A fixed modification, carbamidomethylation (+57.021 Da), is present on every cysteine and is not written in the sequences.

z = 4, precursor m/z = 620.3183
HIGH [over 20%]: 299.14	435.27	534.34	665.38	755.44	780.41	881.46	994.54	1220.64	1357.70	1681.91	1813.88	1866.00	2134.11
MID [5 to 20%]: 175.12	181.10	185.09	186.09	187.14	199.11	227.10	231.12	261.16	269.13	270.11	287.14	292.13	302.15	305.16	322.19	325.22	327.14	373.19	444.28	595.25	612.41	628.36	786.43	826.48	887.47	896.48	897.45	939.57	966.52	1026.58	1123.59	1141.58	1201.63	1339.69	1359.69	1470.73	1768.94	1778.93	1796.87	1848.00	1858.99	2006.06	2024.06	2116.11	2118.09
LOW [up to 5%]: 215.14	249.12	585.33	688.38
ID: YYQGTPSPVKHPELTDMVIFR
Confidence: 0.99
Formula: C114H172N28O32S; Monoisotopic mass: 2477.2413 Da; Precursor error: +1.1 ppm; Cleavages seen: 16 of 20; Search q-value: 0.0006; Measured neutral mass: 2477.244 Da; Residues whose order the peaks leave open: G4-T5, P8-K10
Annotated peaks:
175.12	y1
322.19	y2
435.27	y3
534.34	y4
665.38	y5
780.41	y6
881.46	y7
994.54	y8
1123.59	y9
1220.64	y10
1357.70	y11
1681.91	y14
1768.94	y15
1866.00	y16
2024.06	y18
327.14	b2
1813.88	b16
305.16	y2-NH3
1339.69	y11-H2O
1848.00	y16-H2O
2006.06	y18-H2O
2134.11	y19-H2O
595.25	b5-H2O
1796.87	b16-NH3
299.14	a2
181.10	int. TP-H2O
185.09	int. PS
186.09	int. QG
187.14	int. LT-CO
199.11	int. TP
215.14	int. LT
227.10	int. PE
261.16	int. IF
269.13	int. QGT-H2O
287.14	int. QGT
292.13	int. YQ
325.22	int. PVK
688.38	int. PVKHPE

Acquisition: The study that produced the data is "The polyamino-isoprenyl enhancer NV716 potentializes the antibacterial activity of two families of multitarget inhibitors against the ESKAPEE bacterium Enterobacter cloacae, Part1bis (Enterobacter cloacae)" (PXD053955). Material from Enterobacter cloacae was analysed. Cleavage enzyme: trypsin. Spectra were acquired on Q Exactive Plus. The peak lists were processed by MaxQuant, which moves fragments of known charge to their 1+ m/z.